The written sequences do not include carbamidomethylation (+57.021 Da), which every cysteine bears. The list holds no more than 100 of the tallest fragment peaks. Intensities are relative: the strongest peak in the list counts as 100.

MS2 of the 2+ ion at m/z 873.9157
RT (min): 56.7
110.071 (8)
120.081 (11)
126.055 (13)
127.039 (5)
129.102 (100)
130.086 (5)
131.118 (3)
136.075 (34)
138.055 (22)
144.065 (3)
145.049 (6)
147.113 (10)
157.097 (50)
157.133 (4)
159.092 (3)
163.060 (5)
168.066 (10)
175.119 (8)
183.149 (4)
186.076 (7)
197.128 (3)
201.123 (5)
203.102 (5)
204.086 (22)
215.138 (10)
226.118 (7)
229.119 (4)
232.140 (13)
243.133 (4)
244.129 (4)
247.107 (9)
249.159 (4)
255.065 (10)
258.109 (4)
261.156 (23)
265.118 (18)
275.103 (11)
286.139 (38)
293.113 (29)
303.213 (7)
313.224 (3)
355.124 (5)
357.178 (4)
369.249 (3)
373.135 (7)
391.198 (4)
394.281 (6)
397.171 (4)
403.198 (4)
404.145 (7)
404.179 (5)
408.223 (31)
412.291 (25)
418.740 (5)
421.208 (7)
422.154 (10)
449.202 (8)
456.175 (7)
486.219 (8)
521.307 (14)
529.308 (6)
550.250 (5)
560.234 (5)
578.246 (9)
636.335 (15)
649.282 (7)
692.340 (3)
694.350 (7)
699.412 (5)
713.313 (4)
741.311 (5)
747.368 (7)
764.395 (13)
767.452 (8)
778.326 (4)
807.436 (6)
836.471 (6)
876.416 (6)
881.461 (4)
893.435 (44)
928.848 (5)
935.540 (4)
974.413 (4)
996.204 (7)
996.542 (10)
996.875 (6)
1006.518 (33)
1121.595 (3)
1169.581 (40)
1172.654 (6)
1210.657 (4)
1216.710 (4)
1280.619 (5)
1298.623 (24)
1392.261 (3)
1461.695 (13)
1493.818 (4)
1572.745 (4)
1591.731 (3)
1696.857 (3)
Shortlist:
1. GVEYEYIEQDIFNK (0.99)
Modified residues: none
Calculated mass: 1745.8148 Da
Precursor mass error: +1.2 ppm
Share of listed intensity explained: 66%
Bond coverage: 12 of 13
Observed mass: 1745.817 Da
Residues whose order the peaks leave open: G1-V2
Peaks accounted for: 129.10 = a2; 157.10 = b2; 893.44 = y7; 1169.58 = y9; 286.14 = b3; 136.08 = immonium Y; 1006.52 = y8; 408.22 = y3; 293.11 = internal EY; 1298.62 = y10; 261.16 = y2; 265.12 = internal EY-CO; 636.34 = y5; 521.31 = y4; 764.40 = y6; 1461.70 = y11; 120.08 = immonium F; 275.10 = internal EY-H2O; 422.15 = internal EYE; 147.11 = y1; 215.14 = internal IE-CO; 578.25 = b5; 449.20 = b4; 486.22 = internal IEQD; 456.18 = internal YEY; 747.37 = y6-NH3; 404.15 = internal EYE-H2O; 421.21 = a4; 373.14 = internal EQD; 876.42 = y7-NH3; 741.31 = b6; 560.23 = b5-H2O; 355.12 = internal EQD-H2O; 550.25 = a5; 201.12 = internal VE-CO; 130.09 = y1-NH3; 1280.62 = y10-H2O; 243.13 = internal IE; 258.11 = internal EQ; 244.13 = y2-NH3; 229.12 = internal VE; 713.31 = a6; 391.20 = y3-NH3; 357.18 = internal QDI

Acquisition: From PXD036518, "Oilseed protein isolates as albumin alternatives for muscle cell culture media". Sample details: organism: Glycine max; material: soybean protein isolate; extract: alkaline extraction, acid precipitation, soluble at pH 7.2, ultrafiltration 3 kDa. The enzyme used for digestion was trypsin. Peptides were fragmented with HCD and the spectra were recorded on Orbitrap Exploris 480.